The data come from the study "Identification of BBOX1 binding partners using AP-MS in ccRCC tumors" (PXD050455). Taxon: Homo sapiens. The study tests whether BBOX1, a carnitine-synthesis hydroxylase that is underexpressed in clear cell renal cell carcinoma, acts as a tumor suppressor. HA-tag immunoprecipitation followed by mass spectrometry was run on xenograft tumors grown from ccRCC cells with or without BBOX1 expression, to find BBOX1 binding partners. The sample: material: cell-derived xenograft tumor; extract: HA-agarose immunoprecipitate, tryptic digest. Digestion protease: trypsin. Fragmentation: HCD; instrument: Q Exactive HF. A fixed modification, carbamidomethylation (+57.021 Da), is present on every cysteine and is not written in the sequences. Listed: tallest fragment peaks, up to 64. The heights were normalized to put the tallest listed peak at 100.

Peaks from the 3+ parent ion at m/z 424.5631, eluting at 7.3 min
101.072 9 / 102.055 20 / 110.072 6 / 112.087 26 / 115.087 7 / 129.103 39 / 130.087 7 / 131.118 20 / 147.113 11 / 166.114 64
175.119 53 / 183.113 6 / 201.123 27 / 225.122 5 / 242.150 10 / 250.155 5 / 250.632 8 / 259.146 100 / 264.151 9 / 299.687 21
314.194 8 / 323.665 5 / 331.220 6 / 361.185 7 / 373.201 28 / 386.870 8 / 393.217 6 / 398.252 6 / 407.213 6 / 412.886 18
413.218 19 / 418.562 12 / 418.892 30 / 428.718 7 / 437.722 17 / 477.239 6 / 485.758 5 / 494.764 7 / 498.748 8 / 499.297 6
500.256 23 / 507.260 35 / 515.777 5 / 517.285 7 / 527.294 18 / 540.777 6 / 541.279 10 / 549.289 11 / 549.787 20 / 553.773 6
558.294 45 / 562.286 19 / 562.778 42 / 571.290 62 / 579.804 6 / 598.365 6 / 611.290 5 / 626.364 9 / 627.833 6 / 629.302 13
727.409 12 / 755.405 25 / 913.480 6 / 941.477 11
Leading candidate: LQREVEGERR (confidence 0.90)
Elemental formula: C51H90N20O18
Error: -5.3 ppm
Cleavages seen: 8 of 9
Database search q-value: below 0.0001
Order not fixed by the main ion series: G7-E8
Fragment matches: 101.07: imm(Q), 102.06: imm(E), 112.09: imm(R-NH3), 166.11: y(2)++, 175.12: y(1), 225.12: b(2)-NH3, 242.15: b(2), 250.63: y(4)-NH3++, 259.15: y(4)++, 264.15: b(4)++, 314.19: y(2)-NH3, 323.67: y(5)++, 331.22: y(2), 373.20: y(6)++, 386.87: y(9)+++, 398.25: b(3), 418.56: p-H2O+++, 418.89: p-NH3+++, 428.72: y(7)-H2O++, 437.72: y(7)++, 499.30: a(4), 500.26: y(4)-NH3, 507.26: y(8)-NH3++, 515.78: y(8)++, 517.29: y(4), 527.29: b(4), 540.78: b(9)-NH3++, 549.29: b(9)++, 571.29: y(9)-NH3++, 579.80: y(9)++, 598.37: a(5), 626.36: b(5), 629.30: y(5)-NH3, 727.41: a(6), 755.41: b(6), 913.48: a(8), 941.48: b(8)